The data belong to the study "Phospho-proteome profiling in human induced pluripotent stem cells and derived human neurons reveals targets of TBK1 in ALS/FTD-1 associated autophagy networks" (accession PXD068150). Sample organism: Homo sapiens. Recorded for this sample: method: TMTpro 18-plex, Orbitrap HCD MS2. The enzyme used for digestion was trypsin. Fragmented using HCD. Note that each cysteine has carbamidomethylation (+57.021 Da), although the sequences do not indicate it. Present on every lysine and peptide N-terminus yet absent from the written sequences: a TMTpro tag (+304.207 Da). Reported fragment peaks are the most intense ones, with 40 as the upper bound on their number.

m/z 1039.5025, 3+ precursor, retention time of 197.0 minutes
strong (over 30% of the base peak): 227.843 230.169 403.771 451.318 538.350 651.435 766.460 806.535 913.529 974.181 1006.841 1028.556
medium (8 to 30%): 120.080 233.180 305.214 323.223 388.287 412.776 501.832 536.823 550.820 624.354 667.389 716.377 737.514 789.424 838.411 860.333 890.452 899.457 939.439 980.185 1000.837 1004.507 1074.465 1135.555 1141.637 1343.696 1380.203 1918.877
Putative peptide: KS(+79.97)PVFS(+79.97)DEDSDLDFDISK
Certainty: near certain, 99%
Other possibilities: none found
PTMs: phosphorylation on S2 and phosphorylation on S6
Mass error: -0.2 ppm
Explained intensity: 58%
Cleavages seen: 11 of 17
Source protein: U3 small nucleolar ribonucleoprotein protein MPP10 (MPHOSPH10, O00566)
Precursor neutral mass: 3115.486 Da
Order taken from the database: S2-V4, S6-D9, S10-D11
Annotated peaks: imm(F) 120.080, cleaved tag 305.214, b2-H3PO4^2+ 403.771, y1 451.318, b4-H3PO4^2+ 501.832, y2 538.350, b4^2+ 550.820, b5^2+ 624.354, y3 651.435, b7-H3PO4^2+ 716.377, b1 737.514, y4 766.460, b2-H3PO4 806.535, b9-H3PO4^2+ 838.411, y5 913.529, b11-H3PO4^2+ 939.439, precursor-H3PO4^3+ 1006.841, y6 1028.556, y7 1141.637, y9 1343.696, y14-H3PO4 1918.877